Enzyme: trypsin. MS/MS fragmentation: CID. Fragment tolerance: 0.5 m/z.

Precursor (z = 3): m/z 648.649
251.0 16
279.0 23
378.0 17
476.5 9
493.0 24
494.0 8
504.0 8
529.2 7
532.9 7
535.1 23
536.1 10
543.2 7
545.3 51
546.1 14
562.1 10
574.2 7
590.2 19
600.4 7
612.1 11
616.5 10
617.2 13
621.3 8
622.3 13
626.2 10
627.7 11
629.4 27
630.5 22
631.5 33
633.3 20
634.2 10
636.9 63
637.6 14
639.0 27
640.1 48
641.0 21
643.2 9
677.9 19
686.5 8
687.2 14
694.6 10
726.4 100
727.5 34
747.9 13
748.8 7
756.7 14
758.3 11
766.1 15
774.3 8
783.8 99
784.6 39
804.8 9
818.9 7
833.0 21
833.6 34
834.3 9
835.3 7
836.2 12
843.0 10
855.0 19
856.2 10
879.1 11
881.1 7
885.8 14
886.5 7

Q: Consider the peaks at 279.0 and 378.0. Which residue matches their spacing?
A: The gap comes to 99.0. The residue that fits is valine (V), residue mass 99.1.

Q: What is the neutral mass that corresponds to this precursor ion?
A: The m/z less the proton mass (1.00728), all multiplied by 3, is 1942.925 Da.

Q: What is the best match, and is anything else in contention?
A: DYVDPPPAPLIDM(+15.99)DELK (prob. 99%)

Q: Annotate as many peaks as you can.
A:
251.0: a2+
279.0: b2+
378.0: b3+
476.5: b9++
493.0: b4+
494.0: b4+ 13C
504.0: y4+
545.3: y9++
590.2: b5+ or b11++
629.4: y11++
677.9: y12++
687.2: b6+
726.4: y13++
766.1: y6+
783.8: y14++
833.6: y15++ or b15-H2O++
843.0: b15++
879.1: y7+